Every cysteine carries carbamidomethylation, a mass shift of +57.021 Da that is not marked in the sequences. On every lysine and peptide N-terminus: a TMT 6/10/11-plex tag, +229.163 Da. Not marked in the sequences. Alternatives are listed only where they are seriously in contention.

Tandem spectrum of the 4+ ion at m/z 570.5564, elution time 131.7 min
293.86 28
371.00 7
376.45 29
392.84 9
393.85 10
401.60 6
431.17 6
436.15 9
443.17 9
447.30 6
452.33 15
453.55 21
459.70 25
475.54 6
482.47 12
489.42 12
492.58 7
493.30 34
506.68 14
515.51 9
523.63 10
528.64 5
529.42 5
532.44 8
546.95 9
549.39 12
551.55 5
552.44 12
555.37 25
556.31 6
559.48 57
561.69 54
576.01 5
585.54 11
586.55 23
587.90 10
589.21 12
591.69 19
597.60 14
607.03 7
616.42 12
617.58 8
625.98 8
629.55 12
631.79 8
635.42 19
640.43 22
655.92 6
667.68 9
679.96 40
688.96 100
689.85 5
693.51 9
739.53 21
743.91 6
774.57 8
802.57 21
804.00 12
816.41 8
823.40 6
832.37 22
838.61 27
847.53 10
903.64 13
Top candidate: ATLTWTPPLEDGGSPIK and a calcium ion in place of two protons (+37.947 Da), position not fixed by the fragments [fairly confident, 90%]
Protein: Titin (Ttn, A2ASS6) | Protein positions: 22278-22294 | Protein's organism: Mus musculus | Neutral mass: 2278.196 Da
Ion assignments:
y11++	688.96
y1	376.45
y3	586.55
y13++	832.37
y10++	640.43
y12++	739.53
b5	802.57
b6	903.64
b4	616.42
b13++	804.00
b8++	549.39
y2	489.42
b14++	847.53
b3	515.51
a5	774.57

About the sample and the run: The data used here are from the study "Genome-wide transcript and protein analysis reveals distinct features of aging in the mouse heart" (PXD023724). The sample was sourced from Mus musculus. Experimental condition: strain: Diversity Outbred; material: heart; mixed in run: 10 mice of ages 6, 12 and 18 months, both sexes. Proteolysis: trypsin. Spectra from Orbitrap Fusion, fragmentation method CID. Fragments were measured at unit resolution, so match them within 0.5 m/z.